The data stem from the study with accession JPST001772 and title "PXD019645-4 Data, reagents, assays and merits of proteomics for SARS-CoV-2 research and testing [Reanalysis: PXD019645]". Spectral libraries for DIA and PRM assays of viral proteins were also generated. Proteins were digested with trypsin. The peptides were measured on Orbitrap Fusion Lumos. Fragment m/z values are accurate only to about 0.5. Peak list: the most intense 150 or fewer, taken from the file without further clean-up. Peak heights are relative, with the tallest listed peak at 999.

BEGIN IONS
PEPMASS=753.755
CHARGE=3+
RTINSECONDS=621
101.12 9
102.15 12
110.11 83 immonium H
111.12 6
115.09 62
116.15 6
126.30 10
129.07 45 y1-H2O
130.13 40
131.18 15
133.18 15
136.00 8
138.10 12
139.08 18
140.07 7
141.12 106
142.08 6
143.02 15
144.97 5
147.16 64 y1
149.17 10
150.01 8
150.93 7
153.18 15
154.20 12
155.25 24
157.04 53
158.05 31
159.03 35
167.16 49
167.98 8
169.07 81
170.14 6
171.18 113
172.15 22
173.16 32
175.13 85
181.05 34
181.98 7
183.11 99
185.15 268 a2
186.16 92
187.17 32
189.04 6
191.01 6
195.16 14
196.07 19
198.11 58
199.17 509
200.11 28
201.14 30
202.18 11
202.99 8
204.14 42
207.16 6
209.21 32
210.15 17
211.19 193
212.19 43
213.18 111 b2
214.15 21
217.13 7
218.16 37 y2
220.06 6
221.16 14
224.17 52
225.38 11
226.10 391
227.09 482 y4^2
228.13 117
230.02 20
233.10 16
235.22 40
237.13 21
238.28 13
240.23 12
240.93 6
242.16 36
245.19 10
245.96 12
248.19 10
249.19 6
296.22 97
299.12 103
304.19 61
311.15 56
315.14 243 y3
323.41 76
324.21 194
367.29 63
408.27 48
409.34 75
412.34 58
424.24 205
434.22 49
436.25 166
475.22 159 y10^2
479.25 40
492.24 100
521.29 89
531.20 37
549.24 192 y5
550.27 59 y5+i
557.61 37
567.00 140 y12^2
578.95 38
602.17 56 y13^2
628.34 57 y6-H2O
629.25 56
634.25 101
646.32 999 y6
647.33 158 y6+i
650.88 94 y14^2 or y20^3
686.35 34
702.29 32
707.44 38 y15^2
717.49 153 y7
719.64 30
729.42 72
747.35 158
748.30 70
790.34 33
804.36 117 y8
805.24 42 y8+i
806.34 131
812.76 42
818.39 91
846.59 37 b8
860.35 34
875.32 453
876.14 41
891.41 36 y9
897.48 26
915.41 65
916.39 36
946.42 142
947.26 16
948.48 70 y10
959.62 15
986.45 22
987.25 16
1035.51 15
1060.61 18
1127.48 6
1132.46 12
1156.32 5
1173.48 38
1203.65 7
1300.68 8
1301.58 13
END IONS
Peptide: VLPTPQPLLPAPSGSSAPPHPAK - confident
PTMs: none; Formula: C104H167N27O29; Backbone bonds with an ion: 14 of 22; Observed mass: 2258.243 Da